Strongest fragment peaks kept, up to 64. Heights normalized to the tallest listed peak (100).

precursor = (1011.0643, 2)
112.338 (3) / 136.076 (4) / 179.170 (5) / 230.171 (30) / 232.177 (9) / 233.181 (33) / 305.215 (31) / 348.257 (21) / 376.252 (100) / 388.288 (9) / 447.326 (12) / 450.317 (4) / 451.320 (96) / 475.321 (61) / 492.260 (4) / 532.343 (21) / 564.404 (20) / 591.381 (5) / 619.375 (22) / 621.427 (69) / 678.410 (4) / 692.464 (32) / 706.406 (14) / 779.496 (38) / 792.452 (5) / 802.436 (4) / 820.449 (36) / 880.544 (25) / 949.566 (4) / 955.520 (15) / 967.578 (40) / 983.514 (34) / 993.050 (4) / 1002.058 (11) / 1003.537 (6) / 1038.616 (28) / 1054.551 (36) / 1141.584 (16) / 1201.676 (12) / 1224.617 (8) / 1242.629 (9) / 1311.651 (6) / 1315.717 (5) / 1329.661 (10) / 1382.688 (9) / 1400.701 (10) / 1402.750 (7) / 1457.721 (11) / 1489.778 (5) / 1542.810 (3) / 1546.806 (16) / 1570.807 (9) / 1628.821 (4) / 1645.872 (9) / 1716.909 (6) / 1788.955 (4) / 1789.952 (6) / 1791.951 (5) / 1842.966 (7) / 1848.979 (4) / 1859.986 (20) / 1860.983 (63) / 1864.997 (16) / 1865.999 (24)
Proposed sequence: [+304.2071]-AVGSSNYASTSAGLK[+304.2071]
Posterior probability: 99%
Lower-ranked matches: nothing close
PTMs: a TMTpro tag on the N-terminus and a TMTpro tag on K15
Molecular formula: C75[13C]14H147N19[15N]4O29
Monoisotopic mass: 2020.1086 Da
Intensity explained: 78%
Species: Homo sapiens
Termini: one end was not made by the enzyme
Residues the ladder does not order: none
Peak annotations: 136.076 (imm(Y)); 305.215 (tag ion); 348.257 (a1+); 376.252 (b1+); 447.326 (a2+); 451.320 (y1+); 475.321 (b2+); 532.343 (b3+); 564.404 (y2+); 591.381 (a4+); 619.375 (b4+); 621.427 (y3+); 678.410 (a5+); 692.464 (y4+); 706.406 (b5+); 779.496 (y5+); 792.452 (a6+); 802.436 (b6-H2O+); 820.449 (b6+); 880.544 (y6+); 949.566 (y7-H2O+); 955.520 (a7+); 967.578 (y7+); 983.514 (b7+); 1002.058 (p-H2O++); 1038.616 (y8+); 1054.551 (b8+); 1141.584 (b9+); 1201.676 (y9+); 1224.617 (b10-H2O+); 1242.629 (b10+); 1311.651 (b11-H2O+); 1315.717 (y10+); 1329.661 (b11+); 1382.688 (b12-H2O+); 1400.701 (b12+); 1402.750 (y11+); 1457.721 (b13+); 1489.778 (y12+); 1542.810 (a14+); 1546.806 (y13+); 1570.807 (b14+); 1645.872 (y14+)

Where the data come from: The biological material was derived from Homo sapiens. Recorded for this sample: material: cells; health: childhood B cell precursor acute lymphoblastic leukemia; extract: soluble protein after heat treatment; fraction: 56. Cleaved with trypsin. Instrument: Q Exactive HF, HCD.